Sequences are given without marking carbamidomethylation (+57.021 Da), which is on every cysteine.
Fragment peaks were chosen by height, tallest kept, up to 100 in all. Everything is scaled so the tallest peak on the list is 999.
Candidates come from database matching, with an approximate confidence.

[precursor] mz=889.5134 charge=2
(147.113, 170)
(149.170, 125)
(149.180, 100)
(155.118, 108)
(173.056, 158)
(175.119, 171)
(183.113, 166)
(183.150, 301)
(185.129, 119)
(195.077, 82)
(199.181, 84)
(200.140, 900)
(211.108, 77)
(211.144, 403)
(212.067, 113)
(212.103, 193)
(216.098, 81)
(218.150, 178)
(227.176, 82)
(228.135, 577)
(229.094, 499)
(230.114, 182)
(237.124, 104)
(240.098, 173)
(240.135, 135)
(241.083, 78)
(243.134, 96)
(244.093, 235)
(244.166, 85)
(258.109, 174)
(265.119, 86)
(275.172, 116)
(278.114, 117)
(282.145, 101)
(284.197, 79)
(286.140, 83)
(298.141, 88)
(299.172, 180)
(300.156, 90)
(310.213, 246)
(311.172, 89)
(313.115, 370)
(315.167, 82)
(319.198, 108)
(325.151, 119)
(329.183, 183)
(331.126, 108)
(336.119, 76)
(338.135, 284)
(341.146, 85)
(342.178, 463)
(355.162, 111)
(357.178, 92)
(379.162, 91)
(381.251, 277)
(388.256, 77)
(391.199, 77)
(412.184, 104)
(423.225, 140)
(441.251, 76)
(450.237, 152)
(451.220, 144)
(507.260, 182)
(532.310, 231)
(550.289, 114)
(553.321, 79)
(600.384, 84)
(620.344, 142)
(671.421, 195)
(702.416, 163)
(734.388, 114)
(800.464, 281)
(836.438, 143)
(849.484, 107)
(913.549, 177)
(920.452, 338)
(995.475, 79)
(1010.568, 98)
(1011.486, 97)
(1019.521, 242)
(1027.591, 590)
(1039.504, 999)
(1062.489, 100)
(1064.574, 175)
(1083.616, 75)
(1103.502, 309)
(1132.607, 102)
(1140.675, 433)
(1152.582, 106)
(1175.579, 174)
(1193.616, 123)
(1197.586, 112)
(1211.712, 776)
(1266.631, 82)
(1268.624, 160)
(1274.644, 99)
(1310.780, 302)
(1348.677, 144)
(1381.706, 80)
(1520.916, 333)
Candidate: QEPLVAINIEASIRPK - 0.99
Mods: none | Monoisotopic mass: 1777.0098 Da | Matched intensity: 32% | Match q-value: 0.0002 | Organism: Fusobacterium nucleatum | Residues the ladder does not order: Q1-E2, S12-R14
Peaks accounted for: y1 147.113 | a2 230.114 | b2-H2O 240.098 | b2-NH3 241.083 | y2 244.166 | b2 258.109 | internal LVA 284.197 | internal AIN 299.172 | internal PLV 310.213 | b3-NH3 338.135 | b3 355.162 | internal NIE 357.178 | internal PLVA 381.251 | b4-H2O 450.237 | b4-NH3 451.220 | b5-NH3 550.289 | y5 600.384 | b6-H2O 620.344 | y6 671.421 | y7 800.464 | y8 913.549 | y9-NH3 1010.568 | y9 1027.591 | y10 1140.675 | y11 1211.712 | y12 1310.780 | y14 1520.916
Apparently also in the isolation window: DGASVSEIVGENLGMTAK (2+), giving b2 173.056 | y2 218.150 | b3 244.093 | y3 319.198 | b4 331.126 | y5 507.260 | y7 734.388 | y9 920.452 | y10 1019.521 | y11 1132.607 | y13 1348.677

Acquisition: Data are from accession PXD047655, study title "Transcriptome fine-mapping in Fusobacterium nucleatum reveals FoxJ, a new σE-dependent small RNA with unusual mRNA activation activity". The sample was sourced from Fusobacterium nucleatum subsp. nucleatum ATCC 23726. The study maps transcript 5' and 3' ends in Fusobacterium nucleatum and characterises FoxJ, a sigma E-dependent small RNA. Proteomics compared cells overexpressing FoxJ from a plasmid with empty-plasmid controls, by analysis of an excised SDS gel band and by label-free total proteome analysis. Recorded for this sample: strain: ATCC 23726; material: cells; genome: NZ_CP028109.1. The digesting enzyme was trypsin. Fragment spectra were generated by HCD and measured on Orbitrap Fusion.